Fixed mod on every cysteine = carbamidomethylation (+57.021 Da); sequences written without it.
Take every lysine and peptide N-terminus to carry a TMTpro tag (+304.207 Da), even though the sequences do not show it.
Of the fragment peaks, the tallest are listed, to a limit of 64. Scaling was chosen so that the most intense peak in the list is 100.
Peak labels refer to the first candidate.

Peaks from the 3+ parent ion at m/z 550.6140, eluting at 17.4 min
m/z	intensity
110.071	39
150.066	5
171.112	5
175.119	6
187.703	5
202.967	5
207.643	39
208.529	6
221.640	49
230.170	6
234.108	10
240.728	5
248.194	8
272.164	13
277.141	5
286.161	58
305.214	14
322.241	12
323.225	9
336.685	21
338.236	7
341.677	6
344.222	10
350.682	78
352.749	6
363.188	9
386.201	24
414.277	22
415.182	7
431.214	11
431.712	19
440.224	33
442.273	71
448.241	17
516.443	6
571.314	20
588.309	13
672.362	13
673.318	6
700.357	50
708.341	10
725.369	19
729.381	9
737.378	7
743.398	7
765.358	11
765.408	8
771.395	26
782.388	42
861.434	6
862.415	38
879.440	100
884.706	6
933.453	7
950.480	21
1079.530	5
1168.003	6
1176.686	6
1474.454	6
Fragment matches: 234.11 = y2 +TN; 588.31 = y5 +RPT; 725.37 = y6 +H; 363.19 = y6^2+; 782.39 = y7 +G; 879.44 = y8 +P; 440.22 = y8^2+; 950.48 = y9 +A; 1079.53 = y10 +E; 442.27 = b1 +H; 221.64 = b1^2+; 571.31 = b2 +E; 286.16 = b2^2+; 700.36 = b3 +E; 350.68 = b3^2+; 771.40 = b4 +A; 386.20 = b4^2+; 415.18 = y4-NH3; 708.34 = y6-NH3; 765.36 = y7-NH3; 861.43 = y8-H2O; 862.42 = y8-NH3; 431.71 = y8-NH3^2+; 933.45 = y9-NH3; 341.68 = b3-H2O^2+; 414.28 = a1; 672.36 = a3; 743.40 = a4; 448.24 = int. PGHR; 110.07 = imm H; 305.21 = cleaved tag
Peptide call: HEEAPGHRPTTN
Reliability: 99%
Other candidates: none in contention
Elemental formula: C63[13C]7H109N21[15N]2O23
Calculated mass: 1648.8242 Da
Error: -2.5 ppm
Explained intensity: 78%
Bond coverage: 8 of 11
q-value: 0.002
Termini: one end was not made by the enzyme
Order taken from the database: R8-T10, T11-N12

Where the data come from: This one is from Homo sapiens. Proteins were proteolysed with trypsin. Which instrument and fragmentation? Orbitrap Exploris 480 and HCD.